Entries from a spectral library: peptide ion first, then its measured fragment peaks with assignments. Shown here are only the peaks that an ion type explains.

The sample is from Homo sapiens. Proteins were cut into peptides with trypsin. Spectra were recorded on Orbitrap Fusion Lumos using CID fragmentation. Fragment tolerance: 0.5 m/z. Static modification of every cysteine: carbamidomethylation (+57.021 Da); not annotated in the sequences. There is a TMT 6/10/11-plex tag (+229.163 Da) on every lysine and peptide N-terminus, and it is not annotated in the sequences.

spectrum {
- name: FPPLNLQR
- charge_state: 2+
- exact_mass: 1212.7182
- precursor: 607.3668
MZ | Relative intensity | label
:--- | :--- | :---
286.14 | 2 | y2-NH3
349.21 | 17 | a1
377.22 | 44 | b1
419.22 | 8 | y7^2+
474.23 | 2 | b2
530.28 | 7 | y4
598.48 | 10 | precursor-H2O^2+
684.39 | 4 | b4
740.41 | 6 | y6
798.45 | 8 | b5
820.47 | 2 | y7-NH3
837.53 | 100 | y7
838.57 | 5 | y7 13C
911.49 | 5 | b6
1039.62 | 9 | b7
}
Chance of being right: 99%